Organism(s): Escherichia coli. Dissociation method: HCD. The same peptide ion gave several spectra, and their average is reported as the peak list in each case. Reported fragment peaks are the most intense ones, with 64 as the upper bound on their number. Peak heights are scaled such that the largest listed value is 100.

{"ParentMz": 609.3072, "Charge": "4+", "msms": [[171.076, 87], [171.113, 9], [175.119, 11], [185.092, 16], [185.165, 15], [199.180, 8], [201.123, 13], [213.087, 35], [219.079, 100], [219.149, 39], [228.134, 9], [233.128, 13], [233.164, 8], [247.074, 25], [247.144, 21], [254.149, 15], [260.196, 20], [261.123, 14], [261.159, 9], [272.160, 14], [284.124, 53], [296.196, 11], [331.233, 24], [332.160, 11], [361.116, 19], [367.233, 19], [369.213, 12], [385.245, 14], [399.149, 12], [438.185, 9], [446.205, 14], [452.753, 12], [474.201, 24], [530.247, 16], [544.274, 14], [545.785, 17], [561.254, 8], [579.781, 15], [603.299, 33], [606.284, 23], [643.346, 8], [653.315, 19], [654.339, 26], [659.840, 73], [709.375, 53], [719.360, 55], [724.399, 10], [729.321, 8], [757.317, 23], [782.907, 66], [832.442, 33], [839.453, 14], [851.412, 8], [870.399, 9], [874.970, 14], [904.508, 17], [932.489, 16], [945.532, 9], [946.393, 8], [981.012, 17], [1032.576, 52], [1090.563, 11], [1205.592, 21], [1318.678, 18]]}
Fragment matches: 260.196 (y2), 331.233 (y3), 452.753 (y7++), 1090.563 (y9), 545.785 (y9++), 1205.592 (y10), 603.299 (y10++), 1318.678 (y11), 659.840 (y11++), 709.375 (y12++), 782.907 (y13++), 839.453 (y14++), 874.970 (y15++), 932.489 (y16++), 981.012 (y17++), 654.339 (y17+++), 247.074 (b2), 361.116 (b4), 474.201 (b5), 757.317 (b8), 870.399 (b9), 219.079 (a2), 446.205 (a5), 729.321 (a8), 171.113 (int(GL)), 185.092 (int(PD-CO)), 213.087 (int(PD)), 219.149 (int(FV-CO)), 228.134 (int(GGL)), 233.164 (int(LF-CO)), 247.144 (int(FV)), 261.159 (int(LF)), 284.124 (int(PDA)), 544.274 (int(PDALF)), 643.346 (int(PDALFV))
Candidates:
- DMGGLPDALFVIDADHEH[Carbamidomethyl]IAIK (50%)
- DMGGLPDALFVIDADH[Carbamidomethyl]EHIAIK (45%)
Too few site-determining ions to place the modification firmly.
Protein's organism: Escherichia coli